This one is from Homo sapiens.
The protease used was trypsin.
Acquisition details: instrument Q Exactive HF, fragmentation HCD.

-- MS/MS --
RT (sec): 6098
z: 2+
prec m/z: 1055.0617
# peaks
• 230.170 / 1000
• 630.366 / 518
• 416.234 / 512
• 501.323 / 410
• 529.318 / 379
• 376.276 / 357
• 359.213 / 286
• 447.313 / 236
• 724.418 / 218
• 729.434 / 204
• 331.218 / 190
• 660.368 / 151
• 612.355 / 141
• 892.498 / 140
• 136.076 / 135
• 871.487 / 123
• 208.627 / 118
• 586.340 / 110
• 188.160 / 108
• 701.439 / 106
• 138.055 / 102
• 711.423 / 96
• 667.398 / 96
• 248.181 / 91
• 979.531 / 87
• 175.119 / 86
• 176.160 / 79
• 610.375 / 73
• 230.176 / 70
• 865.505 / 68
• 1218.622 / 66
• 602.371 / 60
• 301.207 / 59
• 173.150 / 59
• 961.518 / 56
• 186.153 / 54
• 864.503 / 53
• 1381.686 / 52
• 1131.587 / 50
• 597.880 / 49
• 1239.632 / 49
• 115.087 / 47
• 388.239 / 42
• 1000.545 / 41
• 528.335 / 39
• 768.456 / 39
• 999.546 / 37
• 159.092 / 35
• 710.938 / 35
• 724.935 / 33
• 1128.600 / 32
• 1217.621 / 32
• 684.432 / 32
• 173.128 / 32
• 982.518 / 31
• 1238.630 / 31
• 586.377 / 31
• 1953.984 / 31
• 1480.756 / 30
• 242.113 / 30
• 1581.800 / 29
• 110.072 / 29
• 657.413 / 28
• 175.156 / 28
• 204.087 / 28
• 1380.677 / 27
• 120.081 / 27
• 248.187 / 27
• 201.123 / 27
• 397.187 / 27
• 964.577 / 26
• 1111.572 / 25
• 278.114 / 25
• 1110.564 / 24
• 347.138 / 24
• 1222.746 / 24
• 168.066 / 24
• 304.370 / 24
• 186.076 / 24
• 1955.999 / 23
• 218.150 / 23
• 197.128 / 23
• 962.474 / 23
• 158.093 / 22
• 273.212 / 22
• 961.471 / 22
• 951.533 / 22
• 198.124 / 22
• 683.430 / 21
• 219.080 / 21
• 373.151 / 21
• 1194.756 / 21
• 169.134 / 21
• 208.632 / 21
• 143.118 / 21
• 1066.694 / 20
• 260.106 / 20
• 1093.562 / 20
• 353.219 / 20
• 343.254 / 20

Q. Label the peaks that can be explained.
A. Imm-F = 120.081 | Imm-Y = 136.076 | internal TV-CO = 173.128 | internal TV = 201.123 | internal SM = 219.080 | whole tag = 230.170 | internal MQ = 260.106 | internal GGY = 278.114 | a1 = 331.218 | internal SMQ = 347.138 | b1 = 359.213 | y1 = 376.276 | a2 = 388.239 | b2 = 416.234 | y2 = 447.313 | a3 = 501.323 | b3 = 529.318 | a4 = 602.371 | y3 = 610.375 | b4-H2O = 612.355 | b4 = 630.366 | y4 = 667.398 | a5 = 701.439 | b5-H2O = 711.423 | y5 = 724.418 | b5 = 729.434 | a6 = 864.503 | y6 = 871.487 | b6 = 892.498 | a7 = 951.533 | b7-H2O = 961.518 | b7 = 979.531 | y7-NH3 = 982.518 | y7 = 999.546 | y7 13C = 1000.545 | b8 = 1110.564 | b8 13C = 1111.572 | y9 = 1217.621 | b9 = 1238.630 | y10 = 1380.677

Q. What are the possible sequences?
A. (tmt)-EGITVYSMQFGGYAK(tmt) (very high)

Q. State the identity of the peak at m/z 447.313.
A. The ion y2 accounts for m/z 447.313: the last 2 residues (AK), charge 1+.